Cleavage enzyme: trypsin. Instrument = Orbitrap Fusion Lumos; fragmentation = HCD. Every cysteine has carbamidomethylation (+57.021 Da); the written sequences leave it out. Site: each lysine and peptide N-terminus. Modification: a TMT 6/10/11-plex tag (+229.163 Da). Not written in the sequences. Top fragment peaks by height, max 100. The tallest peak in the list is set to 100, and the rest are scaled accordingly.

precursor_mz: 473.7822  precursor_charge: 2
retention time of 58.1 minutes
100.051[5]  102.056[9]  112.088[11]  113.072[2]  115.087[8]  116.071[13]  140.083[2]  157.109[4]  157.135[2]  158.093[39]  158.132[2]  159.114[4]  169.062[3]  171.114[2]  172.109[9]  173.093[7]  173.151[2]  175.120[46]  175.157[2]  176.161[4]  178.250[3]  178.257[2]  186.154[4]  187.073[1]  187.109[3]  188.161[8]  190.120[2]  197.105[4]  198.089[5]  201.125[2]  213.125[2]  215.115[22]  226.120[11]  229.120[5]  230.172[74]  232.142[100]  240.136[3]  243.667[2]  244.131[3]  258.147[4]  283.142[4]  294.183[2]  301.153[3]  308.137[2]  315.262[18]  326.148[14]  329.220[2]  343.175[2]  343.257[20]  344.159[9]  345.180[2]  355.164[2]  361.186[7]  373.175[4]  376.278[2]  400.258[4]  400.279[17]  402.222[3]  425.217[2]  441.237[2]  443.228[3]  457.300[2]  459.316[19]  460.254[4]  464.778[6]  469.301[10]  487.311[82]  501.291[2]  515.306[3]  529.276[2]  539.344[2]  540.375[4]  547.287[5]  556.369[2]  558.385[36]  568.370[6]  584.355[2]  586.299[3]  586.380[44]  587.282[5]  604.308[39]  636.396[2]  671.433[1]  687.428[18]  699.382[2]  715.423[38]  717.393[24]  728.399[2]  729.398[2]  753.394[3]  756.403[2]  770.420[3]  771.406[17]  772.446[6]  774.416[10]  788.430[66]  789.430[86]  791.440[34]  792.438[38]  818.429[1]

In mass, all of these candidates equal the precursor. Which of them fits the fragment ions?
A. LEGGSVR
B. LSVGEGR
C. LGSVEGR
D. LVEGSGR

C - LGSVEGR. Series b and y, matched ions: 4 for A, 8 for B, 12 for C and 6 for D.

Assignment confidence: firm
Assigned peaks: imm(E) 102.056 | imm(R-NH3) 112.088 | y1-H2O 157.109 | y1-NH3 158.093 | SV-CO internal 159.114 | EG-H2O internal 169.062 | y1 175.120 | EG internal 187.073 | SV internal 187.109 | VE-CO internal 201.125 | y2-NH3 215.115 | GSV-H2O internal 226.120 | VE internal 229.120 | intact tag 230.172 | y2 232.142 | GSV internal 244.131 | a1 315.262 | y3-H2O 343.175 | b1 343.257 | y3-NH3 344.159 | y3 361.186 | GSVE internal 373.175 | b2 400.279 | y4-NH3 443.228 | a3 459.316 | y4 460.254 | parent-H2O^2 464.778 | b3-H2O 469.301 | b3 487.311 | y5-H2O 529.276 | y5 547.287 | a4 558.385 | b4-H2O 568.370 | y6-H2O 586.299 | b4 586.380 | y6-NH3 587.282 | y6 604.308 | a5 687.428 | b5 715.423 | b6 772.446